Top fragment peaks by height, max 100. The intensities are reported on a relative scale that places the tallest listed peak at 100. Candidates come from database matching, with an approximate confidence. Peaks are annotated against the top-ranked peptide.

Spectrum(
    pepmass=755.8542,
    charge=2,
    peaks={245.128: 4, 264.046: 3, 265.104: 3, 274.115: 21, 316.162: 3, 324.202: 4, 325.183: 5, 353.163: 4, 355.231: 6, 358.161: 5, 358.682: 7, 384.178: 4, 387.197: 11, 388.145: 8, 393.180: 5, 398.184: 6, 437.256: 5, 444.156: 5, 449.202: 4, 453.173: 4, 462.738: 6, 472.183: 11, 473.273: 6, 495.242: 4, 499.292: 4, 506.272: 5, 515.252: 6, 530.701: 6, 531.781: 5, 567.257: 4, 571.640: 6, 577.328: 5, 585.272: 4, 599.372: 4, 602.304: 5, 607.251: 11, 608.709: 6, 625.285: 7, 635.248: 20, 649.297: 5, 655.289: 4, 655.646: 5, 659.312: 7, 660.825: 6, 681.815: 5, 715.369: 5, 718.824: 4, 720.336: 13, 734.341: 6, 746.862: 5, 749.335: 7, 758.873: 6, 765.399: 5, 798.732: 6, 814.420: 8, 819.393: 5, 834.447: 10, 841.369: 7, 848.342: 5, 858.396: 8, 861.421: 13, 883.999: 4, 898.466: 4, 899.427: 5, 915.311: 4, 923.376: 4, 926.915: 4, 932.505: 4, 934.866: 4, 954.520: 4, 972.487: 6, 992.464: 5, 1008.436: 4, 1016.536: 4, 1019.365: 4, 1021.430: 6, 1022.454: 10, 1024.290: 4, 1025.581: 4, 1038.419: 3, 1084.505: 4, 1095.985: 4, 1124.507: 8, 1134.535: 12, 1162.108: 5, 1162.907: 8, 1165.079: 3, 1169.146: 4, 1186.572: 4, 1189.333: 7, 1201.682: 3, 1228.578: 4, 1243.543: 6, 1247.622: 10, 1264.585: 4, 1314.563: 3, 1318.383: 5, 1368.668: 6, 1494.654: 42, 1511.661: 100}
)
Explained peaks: [(274.115, "b2"), (387.197, "b3"), (746.862, "p-H2O++"), (858.396, "b8"), (1021.430, "b9"), (1124.507, "y10"), (1134.535, "b10"), (1247.622, "b11")]
Putative peptide: SWLPMGADYIIMN
Match probability: 40%
Neutral mass: 1509.694 Da

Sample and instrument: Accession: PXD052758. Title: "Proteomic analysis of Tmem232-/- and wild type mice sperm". This sample is of Mus musculus origin. Sample conditions: material: sperm from caudal epididymis; time: 8 weeks old; multiplexed genotypes: Tmem232 knockout and wild type. Digestion protease: trypsin. MS used: timsTOF Pro. Where isotope peaks gave a fragment's charge, it was converted to its singly charged m/z.